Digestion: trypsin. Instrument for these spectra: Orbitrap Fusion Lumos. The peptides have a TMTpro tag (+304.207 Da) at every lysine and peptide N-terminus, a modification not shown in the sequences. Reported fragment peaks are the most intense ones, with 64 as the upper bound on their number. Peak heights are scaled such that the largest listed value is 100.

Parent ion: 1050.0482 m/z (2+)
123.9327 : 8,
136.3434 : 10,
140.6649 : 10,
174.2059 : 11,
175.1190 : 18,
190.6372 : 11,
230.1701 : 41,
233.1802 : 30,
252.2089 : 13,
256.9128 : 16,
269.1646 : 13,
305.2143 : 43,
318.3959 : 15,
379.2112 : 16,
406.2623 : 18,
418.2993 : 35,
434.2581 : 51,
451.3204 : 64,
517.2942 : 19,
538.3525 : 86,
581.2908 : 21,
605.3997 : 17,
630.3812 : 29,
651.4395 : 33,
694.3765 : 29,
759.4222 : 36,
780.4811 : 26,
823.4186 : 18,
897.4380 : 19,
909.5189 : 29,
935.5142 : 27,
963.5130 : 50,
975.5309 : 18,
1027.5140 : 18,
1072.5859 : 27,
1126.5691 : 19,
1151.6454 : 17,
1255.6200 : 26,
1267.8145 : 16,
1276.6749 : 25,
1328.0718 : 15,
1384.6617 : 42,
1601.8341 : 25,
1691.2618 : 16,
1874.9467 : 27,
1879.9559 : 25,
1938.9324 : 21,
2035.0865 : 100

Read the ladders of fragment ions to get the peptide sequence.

Precursor: m/z 1050.0482; charge: 2+; neutral mass: 2098.082 Da.

y series from the C-terminal end, starting value H2O + H+ (19.018):
y1 451.3204: +432.3026 = K(+304.21)
y2 538.3525: +87.0321 = S
y3 651.4395: +113.0870 = L/I
y4 780.4811: +129.0416 = E
y5 909.5189: +129.0378 = E
y6 1072.5859: +163.0670 = Y
y8 1276.6749: +204.0890 = a gap (could be F + G, in either order)
What is left from the last y ion to MH+: 822.41 = a gap, left open

Reading the b ions from the N-terminus, with a proton (1.007) as the start:
b1 434.2581: +433.2508 = E with the terminal +304.21
b2 581.2908: +147.0327 = M(+15.99)
b3 694.3765: +113.0857 = L/I
b4 823.4186: +129.0421 = E
b6 1027.5140: +204.0954 = a gap (could be F + G, in either order)

Combined: EM(+15.99)LE{204.0954}YEELSK. These steps give only the mass of each gap. Leu and Ile weigh the same, so both are written L.

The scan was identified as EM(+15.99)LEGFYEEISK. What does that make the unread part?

- GF: calculated 204.090, observed 204.0954
Its calculated mass is 2098.079 Da, and the precursor gives 2098.082.

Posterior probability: 99%
Assigned peaks:
305.21	cleaved tag
406.26	a(1)
434.26	b(1)
451.32	y(1)
517.29	b(2)-CH4SO
538.35	y(2)
581.29	b(2)
630.38	b(3)-CH4SO
651.44	y(3)
694.38	b(3)
759.42	b(4)-CH4SO
780.48	y(4)
823.42	b(4)
909.52	y(5)
963.51	b(6)-CH4SO
1027.51	b(6)
1072.59	y(6)
1126.57	b(7)-CH4SO
1255.62	b(8)-CH4SO
1276.67	y(8)
1384.66	b(9)-CH4SO
1601.83	y(11)-CH4SO